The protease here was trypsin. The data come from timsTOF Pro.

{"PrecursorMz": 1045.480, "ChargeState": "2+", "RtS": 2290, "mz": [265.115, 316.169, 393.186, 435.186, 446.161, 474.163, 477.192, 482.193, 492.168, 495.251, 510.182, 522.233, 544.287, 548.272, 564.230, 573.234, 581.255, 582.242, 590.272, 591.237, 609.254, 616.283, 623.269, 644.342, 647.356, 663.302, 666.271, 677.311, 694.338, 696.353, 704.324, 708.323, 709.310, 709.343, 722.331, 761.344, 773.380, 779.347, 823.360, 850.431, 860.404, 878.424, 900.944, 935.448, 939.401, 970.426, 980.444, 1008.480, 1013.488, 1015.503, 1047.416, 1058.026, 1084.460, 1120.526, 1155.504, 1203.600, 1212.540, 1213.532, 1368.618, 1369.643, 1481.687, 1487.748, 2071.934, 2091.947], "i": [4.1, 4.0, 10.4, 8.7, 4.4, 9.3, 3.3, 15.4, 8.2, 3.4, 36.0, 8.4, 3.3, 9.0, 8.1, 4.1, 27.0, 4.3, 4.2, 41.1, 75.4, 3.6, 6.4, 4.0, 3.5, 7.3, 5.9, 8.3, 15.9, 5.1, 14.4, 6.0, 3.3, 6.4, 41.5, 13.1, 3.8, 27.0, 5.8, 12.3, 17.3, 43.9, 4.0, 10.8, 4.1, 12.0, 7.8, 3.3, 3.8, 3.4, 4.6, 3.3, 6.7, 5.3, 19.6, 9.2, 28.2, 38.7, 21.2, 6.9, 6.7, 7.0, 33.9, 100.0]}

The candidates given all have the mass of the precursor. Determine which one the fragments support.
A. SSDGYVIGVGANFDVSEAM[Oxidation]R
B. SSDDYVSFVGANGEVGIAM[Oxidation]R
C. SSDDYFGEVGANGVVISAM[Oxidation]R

A; SSDGYVIGVGANFDVSEAM[Oxidation]R.

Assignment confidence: 0.99
Ions assigned:
- 609.25: b6+
- 878.42: b9+
- 722.33: b7+
- 591.24: b6-H2O+
- 510.18: b5+
- 1212.54: y11+
- 581.26: a6+
- 779.35: b8+
- 1368.62: y13+
- 1155.50: y10+
- 860.40: b9-H2O+
- 694.34: a7+
- 704.32: b7-H2O+
- 761.34: b8-H2O+
- 850.43: a9+
- 970.43: y8+
- 935.45: b10+
- 393.19: y3+
- 435.19: int DGYV
- 522.23: y4+
- 492.17: b5-H2O+
- 1084.46: y9+
- 1481.69: b15+
- 708.32: y6+
- 823.36: y7+
- 1120.53: b12+
- 900.94: y17++